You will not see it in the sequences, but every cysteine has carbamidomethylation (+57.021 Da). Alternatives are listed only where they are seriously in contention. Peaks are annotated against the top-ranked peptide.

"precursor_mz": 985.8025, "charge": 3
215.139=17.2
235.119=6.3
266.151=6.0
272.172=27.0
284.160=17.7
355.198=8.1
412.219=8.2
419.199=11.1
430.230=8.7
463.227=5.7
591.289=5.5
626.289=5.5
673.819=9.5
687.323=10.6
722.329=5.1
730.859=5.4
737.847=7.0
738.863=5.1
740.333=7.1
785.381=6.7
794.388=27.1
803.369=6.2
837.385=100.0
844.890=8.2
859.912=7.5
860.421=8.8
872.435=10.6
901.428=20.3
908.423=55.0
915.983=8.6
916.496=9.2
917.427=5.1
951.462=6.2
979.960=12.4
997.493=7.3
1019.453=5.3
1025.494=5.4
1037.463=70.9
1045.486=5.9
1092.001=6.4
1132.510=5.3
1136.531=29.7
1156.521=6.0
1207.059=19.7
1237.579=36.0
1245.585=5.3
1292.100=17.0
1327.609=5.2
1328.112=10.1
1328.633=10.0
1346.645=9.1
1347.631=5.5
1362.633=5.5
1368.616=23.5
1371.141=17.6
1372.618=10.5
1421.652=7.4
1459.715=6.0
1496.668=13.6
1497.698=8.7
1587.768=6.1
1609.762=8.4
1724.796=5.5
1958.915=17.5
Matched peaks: 463.227 y4, 626.289 y5 +Y, 740.333 y6 +N, 837.385 y7 +P, 419.199 y7(2+), 908.423 y8 +A, 1037.463 y9 +E, 1136.531 y10 +V, 1237.579 y11 +T, 1368.616 y12 +M, 1496.668 y13 +Q, 1609.762 y14 +I, 1724.796 y15 +D, 1958.915 y17 +PH, 979.960 y17(2+), 1092.001 y19(2+) +SH, 1156.521 y20(2+) +E, 1207.059 y21(2+) +T, 1292.100 y23(2+) +GL, 1327.609 y24(2+) +A, 1371.141 y25(2+) +S, 1421.652 y26(2+) +T, 215.139 b2 +IT, 430.230 b5 +SAG, 997.493 b10, 1346.645 b13 +PHD, 673.819 b13(2+), 1459.715 b14 +I, 1587.768 b15 +Q, 794.388 b15(2+), 859.912 b16(2+) +M, 1347.631 b25(2+), 722.329 y6-18, 1019.453 y9-18, 1362.633 y25-17(2+), 284.160 b3-18, 355.198 b4-18, 412.219 b5-18, 1328.633 b13-18, 785.381 b15-18(2+), 901.428 b17-18(2+), 951.462 b18-17(2+), 235.119 internal-HP, 591.289 internal-PHDIQ, 860.421 b16(2+) isotope, 1328.112 y24(2+) isotope
Best candidate: ITSAGLTESHPHDIQMTVEAPNYNSSR, 99%
Mods: none; Calculated mass: 2954.3828 Da; Matched intensity: 83%; Bonds covered: 22 of 26; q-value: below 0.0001; From protein: Inosine-5'-monophosphate dehydrogenase (guaB, Q0RRL5); Protein positions: 484-510

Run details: The sample material stems from Frankia alni ACN14a. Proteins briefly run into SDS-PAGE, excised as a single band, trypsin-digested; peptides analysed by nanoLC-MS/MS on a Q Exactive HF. Sample conditions: strain: ACN14a. Protein digestion was performed with trypsin.